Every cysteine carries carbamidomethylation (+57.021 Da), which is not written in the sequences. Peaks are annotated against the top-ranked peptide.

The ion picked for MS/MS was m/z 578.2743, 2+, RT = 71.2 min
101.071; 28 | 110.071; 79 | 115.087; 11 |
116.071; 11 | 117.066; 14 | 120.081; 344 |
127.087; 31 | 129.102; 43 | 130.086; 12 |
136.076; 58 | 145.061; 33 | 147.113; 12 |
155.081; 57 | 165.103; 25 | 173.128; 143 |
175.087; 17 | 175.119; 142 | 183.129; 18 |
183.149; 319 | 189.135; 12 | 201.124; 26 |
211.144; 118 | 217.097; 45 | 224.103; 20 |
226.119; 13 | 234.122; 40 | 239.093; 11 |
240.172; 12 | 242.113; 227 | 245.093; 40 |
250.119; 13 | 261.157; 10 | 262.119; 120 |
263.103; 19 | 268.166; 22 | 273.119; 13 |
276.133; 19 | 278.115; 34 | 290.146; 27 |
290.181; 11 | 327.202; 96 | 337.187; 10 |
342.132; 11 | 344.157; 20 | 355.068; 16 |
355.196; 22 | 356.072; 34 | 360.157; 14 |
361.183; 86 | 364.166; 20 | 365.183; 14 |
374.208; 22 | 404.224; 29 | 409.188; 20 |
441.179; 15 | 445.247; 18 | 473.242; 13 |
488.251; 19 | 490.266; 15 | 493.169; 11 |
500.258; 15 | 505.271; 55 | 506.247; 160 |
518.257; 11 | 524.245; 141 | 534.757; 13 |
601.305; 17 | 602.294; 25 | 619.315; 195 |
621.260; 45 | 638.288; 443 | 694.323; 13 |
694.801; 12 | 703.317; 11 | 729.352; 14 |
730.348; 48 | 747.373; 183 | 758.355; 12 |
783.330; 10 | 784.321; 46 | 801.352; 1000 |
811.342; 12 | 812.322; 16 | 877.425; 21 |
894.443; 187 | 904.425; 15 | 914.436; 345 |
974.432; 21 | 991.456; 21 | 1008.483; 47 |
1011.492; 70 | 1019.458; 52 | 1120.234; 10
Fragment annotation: a2 at 117.066; int GP-28 at 127.087; immonium Y at 136.076; b2 at 145.061; int GP at 155.081; y1 at 175.119; int PL-28 at 183.149; int PL at 211.144; b3-18 at 224.103; b3 at 242.113; int YN-28 at 250.119; int GPL at 268.166; y2-17 at 273.119; int YN at 278.115; y2 at 290.146; a4 at 327.202; b4-18 at 337.187; y3-17 at 344.157; b4 at 355.196; y3 at 361.183; int PLY at 374.208; int YNY at 441.179; int PLYN at 488.251; a5 at 490.266; y8^2+ at 506.247; b5 at 518.257; y4 at 524.245; y9^2+ at 534.757; y5-17 at 621.260; y5 at 638.288; y6-17 at 784.321; y6 at 801.352; y7 at 914.436; y8 at 1011.492
Possible sequences:
- SGPLYNYADR	0.99
Mods: none
Chemical formula: C51H74N14O17
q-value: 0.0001
Neutral mass: 1154.534 Da

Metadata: Biological source: Saccharomyces cerevisiae. The sample: material: mitochondria. Protein cleavage by trypsin. Acquisition instrument: Orbitrap Exploris 480.